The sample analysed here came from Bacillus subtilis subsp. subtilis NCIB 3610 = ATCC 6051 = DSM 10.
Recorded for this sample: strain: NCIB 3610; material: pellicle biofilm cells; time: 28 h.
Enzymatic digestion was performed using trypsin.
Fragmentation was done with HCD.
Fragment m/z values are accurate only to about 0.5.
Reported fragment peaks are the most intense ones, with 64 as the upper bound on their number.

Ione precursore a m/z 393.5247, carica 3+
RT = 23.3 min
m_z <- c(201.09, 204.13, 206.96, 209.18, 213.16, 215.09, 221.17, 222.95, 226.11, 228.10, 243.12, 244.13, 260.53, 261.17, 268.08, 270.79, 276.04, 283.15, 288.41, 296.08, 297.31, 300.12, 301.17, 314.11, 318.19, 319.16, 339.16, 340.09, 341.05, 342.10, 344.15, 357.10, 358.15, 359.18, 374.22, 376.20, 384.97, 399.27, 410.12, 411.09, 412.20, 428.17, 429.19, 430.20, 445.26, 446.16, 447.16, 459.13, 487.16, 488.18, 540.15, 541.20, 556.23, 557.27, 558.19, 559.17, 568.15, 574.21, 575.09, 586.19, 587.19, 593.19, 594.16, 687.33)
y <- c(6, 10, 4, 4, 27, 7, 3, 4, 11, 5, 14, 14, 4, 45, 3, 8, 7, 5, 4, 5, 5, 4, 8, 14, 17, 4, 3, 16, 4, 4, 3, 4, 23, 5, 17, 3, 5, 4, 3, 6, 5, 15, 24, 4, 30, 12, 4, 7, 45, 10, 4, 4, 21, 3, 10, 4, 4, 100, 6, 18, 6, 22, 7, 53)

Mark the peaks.
204.13 y2
300.12 y3-H2O
318.19 y3
340.09 b3-H2O
358.15 b3
359.18 b3 isotope
428.17 y4-H2O
429.19 y4-NH3
430.20 y4-NH3 isotope
446.16 y4
447.16 y4 isotope
487.16 b4
586.19 b5
587.19 b5 isotope
593.19 y5
594.16 y5 isotope

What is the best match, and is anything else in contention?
{"HGYEVFQNGK": "secure, 99%"}

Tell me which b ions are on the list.
b3, b4 and b5.

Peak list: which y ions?
y2, y3, y4 and y5.

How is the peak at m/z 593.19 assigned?
The ion y5 accounts for m/z 593.19: the last 5 residues (FQNGK), charge 1+.